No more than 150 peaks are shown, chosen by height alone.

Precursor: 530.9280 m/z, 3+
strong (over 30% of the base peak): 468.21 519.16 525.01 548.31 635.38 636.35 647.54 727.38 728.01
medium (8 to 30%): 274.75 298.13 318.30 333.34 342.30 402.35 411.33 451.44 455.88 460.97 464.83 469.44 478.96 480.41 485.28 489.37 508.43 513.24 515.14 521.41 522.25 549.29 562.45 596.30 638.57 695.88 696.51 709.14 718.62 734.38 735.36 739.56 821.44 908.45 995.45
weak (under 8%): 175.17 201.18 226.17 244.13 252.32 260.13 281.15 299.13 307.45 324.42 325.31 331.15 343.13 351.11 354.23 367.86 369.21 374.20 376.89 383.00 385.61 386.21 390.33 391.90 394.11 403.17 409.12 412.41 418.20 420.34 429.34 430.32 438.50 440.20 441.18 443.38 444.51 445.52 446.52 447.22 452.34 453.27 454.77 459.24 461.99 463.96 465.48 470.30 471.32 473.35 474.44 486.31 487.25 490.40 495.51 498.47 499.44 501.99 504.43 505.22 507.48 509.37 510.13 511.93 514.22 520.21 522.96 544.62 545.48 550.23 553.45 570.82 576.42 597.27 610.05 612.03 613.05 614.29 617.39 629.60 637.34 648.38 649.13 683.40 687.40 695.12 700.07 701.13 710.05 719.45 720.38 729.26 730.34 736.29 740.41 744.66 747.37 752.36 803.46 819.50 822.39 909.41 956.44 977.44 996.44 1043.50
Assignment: HC[Carbamidomethyl]AVKSSSVSPFER (99%)
Modifications: carbamidomethylation on C2
Molecular formula: C67H107N21O22S
Mass error: +0.1 ppm
Cleavages seen: 11 of 13
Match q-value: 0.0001
Neutral mass: 1589.762 Da
Order taken from the database: P11-E13
Assignments: y1 (175.17) | y4²⁺ (274.75) | b2 (298.13) | y5²⁺ (318.30) | b6²⁺ (342.30) | b3-H2O (351.11) | b3 (369.21) | y7-H2O²⁺ or y11-H2O³⁺ (402.35) | y7²⁺ (411.33) | b4 (468.21) | b9²⁺ (478.96) | y13³⁺ (485.28) | y9-H2O²⁺ (489.37) | b10-H2O²⁺ (513.24) | b10²⁺ (522.25) | parent-H2O³⁺ (525.01) | y4 (548.31) | y4+i (549.29) | y10²⁺ (562.45) | b5 (596.30) | b5+i (597.27) | y5 (635.38) | y5+i (636.35) | y12²⁺ (647.54) | b6 (683.40) | b13²⁺ (709.14) | y13²⁺ (727.38) | y6 (734.38) | y6+i (735.36) | y7 (821.44) | y7+i (822.39) | y8 (908.45) | y8+i (909.41) | b9 (956.44) | y9 (995.45) | y9+i (996.44) | b10 (1043.50)

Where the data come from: Sample conditions: run type: standard; material: synthetic tryptic peptide pool. How were the spectra acquired? On Orbitrap Fusion ETD, using CID. Fragment masses are of low resolution, good to about 0.5 m/z. Material: synthetic peptides.